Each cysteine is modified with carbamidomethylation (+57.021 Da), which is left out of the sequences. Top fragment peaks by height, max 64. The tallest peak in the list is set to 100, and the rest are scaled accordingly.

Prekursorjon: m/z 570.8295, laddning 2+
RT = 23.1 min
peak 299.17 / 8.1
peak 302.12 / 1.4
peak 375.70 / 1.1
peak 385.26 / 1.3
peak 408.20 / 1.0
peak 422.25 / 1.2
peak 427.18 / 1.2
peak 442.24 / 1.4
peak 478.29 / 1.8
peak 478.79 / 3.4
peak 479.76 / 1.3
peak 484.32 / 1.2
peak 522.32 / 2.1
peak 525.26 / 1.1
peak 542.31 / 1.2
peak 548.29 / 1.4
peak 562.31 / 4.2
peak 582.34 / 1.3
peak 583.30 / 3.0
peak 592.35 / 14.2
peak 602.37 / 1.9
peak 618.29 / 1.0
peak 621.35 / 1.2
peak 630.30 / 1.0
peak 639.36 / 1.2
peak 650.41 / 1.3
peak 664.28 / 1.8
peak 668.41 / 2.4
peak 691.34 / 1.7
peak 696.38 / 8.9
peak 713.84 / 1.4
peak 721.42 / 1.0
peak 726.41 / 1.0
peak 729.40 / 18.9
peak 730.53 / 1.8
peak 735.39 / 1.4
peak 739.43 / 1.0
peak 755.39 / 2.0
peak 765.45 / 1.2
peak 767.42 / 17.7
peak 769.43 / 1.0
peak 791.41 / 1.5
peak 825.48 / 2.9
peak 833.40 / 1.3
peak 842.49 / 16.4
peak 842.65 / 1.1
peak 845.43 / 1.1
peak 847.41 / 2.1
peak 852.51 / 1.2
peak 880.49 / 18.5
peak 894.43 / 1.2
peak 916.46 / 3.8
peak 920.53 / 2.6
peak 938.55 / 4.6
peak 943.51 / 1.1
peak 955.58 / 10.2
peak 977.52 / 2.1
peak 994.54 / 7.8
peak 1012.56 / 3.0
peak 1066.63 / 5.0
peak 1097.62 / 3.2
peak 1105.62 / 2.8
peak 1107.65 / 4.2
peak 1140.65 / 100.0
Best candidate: GQLLHFAINK
Estimated confidence: 0.99
Close rivals: -
Modifications: none
Chemical formula: C53H85N15O13
Calculated mass: 1139.6451 Da
Precursor error: -0.6 ppm
Matched intensity: 75%
Bonds covered: 9 of 9
Measured neutral mass: 1139.644 Da
Order not shown by the fragments: none
Peak labels: b(3) = 299.17, b(7)-NH3++ = 375.70, y(8)++ = 478.29, y(9)++ = 542.31, prec-NH3++ = 562.31, y(5) = 592.35, b(6) = 696.38, y(6) = 729.40, a(7) = 739.43, b(7) = 767.42, y(7)-NH3 = 825.48, y(7) = 842.49, a(8) = 852.51, b(8) = 880.49, y(8)-NH3 = 938.55, y(8) = 955.58, b(9)-NH3 = 977.52, b(9) = 994.54, prec = 1140.65

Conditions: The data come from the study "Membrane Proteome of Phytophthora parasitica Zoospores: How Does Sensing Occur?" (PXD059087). The material is from Phytophthora nicotianae. The sample: material: zoospore cell body membrane fraction; time: zoospore stage; medium: V8 liquid medium, then 2% water agar for 7 days, zoospores released in water; extract: membrane-enriched (Mem-PER), SDS-PAGE gel band in-gel tryptic digest. Protease used: trypsin. Note that the instrument was timsTOF Pro.